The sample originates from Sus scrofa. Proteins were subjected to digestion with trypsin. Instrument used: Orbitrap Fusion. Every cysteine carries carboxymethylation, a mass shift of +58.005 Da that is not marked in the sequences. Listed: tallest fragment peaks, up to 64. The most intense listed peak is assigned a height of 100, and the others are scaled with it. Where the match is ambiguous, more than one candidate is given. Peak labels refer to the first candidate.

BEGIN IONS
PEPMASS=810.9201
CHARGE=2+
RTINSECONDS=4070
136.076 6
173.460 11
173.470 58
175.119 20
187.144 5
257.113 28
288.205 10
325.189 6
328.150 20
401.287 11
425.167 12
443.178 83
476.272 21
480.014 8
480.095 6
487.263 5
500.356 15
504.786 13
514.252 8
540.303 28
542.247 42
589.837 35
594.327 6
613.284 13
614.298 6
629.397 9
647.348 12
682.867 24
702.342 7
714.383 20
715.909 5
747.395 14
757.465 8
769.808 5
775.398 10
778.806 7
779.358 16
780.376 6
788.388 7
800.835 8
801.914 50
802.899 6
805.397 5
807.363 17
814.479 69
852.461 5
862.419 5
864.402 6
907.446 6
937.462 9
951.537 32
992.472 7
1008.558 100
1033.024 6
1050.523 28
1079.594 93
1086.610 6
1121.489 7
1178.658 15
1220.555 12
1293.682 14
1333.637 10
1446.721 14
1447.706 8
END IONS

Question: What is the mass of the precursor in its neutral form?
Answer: 1619.826 Da = 2 × (m/z − 1.00728).

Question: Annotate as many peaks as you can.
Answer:
  175.119 y1
  257.113 b2
  288.205 y2
  328.150 b3
  401.287 y3
  425.167 b4-H2O
  443.178 b4
  476.272 y8++
  500.356 y4
  504.786 y9++
  514.252 a5
  540.303 y10++
  542.247 b5
  589.837 y11++
  613.284 b6
  629.397 y5
  647.348 y12++
  682.867 y13++
  747.395 y14++
  757.465 y6
  801.914 parent-H2O++
  807.363 b8
  814.479 y7
  951.537 y8
  1008.558 y9
  1079.594 y10
  1121.489 b11
  1178.658 y11
  1220.555 b12
  1293.682 y12
  1333.637 b13
  1446.721 b14

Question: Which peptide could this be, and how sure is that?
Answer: (fo)-VEADVAGHGQEVLIR [high]

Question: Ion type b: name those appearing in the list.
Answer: b2, b3, b4, b5, b6, b8, b11, b12, b13 and b14.

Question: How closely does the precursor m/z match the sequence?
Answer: -0.7 ppm, based on a calculated m/z of 810.9206.

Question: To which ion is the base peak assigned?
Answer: It is y9 at m/z 1008.558: the last 9 residues (GHGQEVLIR), charge 1+.

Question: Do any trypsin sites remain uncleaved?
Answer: It has none.